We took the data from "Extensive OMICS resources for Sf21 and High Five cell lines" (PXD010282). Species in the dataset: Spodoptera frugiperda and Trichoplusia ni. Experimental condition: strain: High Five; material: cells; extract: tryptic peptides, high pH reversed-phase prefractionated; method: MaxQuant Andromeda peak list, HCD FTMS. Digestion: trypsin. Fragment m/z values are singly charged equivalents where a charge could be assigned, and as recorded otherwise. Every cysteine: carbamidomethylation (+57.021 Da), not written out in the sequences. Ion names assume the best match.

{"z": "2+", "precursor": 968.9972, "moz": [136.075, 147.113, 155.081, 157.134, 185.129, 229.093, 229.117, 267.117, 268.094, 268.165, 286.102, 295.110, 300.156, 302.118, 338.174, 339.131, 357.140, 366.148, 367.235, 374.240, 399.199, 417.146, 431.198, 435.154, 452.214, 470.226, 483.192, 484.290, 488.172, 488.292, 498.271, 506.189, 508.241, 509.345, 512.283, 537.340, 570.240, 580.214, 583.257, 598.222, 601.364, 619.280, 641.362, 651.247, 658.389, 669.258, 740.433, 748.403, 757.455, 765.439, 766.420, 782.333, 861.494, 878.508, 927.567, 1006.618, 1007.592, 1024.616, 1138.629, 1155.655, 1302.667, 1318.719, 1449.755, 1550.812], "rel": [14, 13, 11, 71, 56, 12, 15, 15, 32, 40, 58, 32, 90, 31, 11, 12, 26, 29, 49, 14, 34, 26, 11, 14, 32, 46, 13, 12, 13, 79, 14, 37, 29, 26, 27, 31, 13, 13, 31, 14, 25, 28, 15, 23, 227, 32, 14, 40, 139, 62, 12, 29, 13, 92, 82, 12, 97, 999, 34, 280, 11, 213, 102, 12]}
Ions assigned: y10 1024.616, y11 1155.655, y6 658.389, y12 1318.719, y7 757.455, y13 1449.755, y10-17 1007.592, b3 300.156, y9 927.567, a2 157.134, b2 185.129, int. PGIV 367.235, b5-18 470.226, int. PGI 268.165, y11-17 1138.629, int. GLNN 399.199, int. MY 295.110, int. PGIVGL 537.340, b7 782.333, b6 619.280, y5 601.364, y6-17 641.362, int. MY-28 267.117, int. ID 229.117, immonium Y 136.075, int. DSTM 435.154, y7-17 740.433, y3 374.240, y1 147.113, int. STMY 483.192, int. NN 229.093, y14 1550.812, int. PG 155.081
Proposed sequence: AIDSTMYMPGIVGLNNIK [99%]
PTMs: none; Calculated mass: 1935.9798 Da; Precursor error: +0.0 ppm